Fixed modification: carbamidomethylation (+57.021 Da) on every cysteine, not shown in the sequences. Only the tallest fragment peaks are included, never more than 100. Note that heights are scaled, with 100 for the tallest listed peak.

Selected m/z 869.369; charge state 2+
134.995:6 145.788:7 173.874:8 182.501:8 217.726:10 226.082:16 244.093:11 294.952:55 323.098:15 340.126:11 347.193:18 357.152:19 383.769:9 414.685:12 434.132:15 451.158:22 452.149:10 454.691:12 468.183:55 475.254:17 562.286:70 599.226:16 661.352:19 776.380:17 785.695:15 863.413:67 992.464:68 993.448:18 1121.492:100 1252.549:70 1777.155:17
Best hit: ENNQMEESDVSQAEK - 0.99
Theoretical neutral mass: 1736.7159 Da
Share of listed intensity explained: 70%
From protein: Serine/threonine-protein phosphatase 4 regulatory subunit 2 (PPP4R2, Q9NY27)
Organism: Homo sapiens
Precursor neutral mass: 1736.723 Da
Fragment assignments:
- b2-H2O+, 226.082
- b2+, 244.093
- b3-H2O+, 340.126
- y3+, 347.193
- int(NNQ), 357.152
- b4-H2O+, 468.183
- y4+, 475.254
- y5+, 562.286
- b5-H2O+, 599.226
- y6+, 661.352
- y7+, 776.380
- y8+, 863.413
- y9+, 992.464
- y10+, 1121.492
- y11+, 1252.549

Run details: Species of origin: Homo sapiens. Fragmentation used: HCD.